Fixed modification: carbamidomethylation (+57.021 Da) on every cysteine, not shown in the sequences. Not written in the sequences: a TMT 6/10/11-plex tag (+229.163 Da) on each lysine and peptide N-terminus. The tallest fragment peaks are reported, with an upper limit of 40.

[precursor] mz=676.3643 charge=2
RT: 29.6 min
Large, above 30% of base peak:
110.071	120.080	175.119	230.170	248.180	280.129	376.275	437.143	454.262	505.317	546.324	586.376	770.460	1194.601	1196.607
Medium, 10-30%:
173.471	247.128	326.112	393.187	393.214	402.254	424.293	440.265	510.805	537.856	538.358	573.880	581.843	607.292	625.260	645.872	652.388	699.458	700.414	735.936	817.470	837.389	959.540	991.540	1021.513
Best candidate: TALAIMESMR 99%
PTMs: only the fixed ones
Elemental formula: C54[13C]4H103N14[15N]O17S2
Theoretical neutral mass: 1350.7202 Da
Explained intensity: 25%
Cleavages seen: 7 of 9
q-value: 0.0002
Organism: Chaetomium thermophilum
Neutral mass: 1350.714 Da
Peak assignments: [(175.119, "y1 +R"), (393.187, "y3 +SM"), (837.389, "y7"), (1021.513, "y9 +AL"), (402.254, "b2 +TA"), (586.376, "b4 +LA"), (699.458, "b5 +I"), (959.540, "b7 +ME"), (230.170, "intact tag")]

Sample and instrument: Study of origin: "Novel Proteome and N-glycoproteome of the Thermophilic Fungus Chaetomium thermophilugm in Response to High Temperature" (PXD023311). The sample comes from Thermochaetoides thermophila. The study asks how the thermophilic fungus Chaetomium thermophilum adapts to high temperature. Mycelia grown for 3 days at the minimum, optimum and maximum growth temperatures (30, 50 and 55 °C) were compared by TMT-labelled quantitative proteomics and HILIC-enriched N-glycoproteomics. The peptides result from digestion with trypsin. The spectra come from Q Exactive Plus, and fragmentation was by HCD.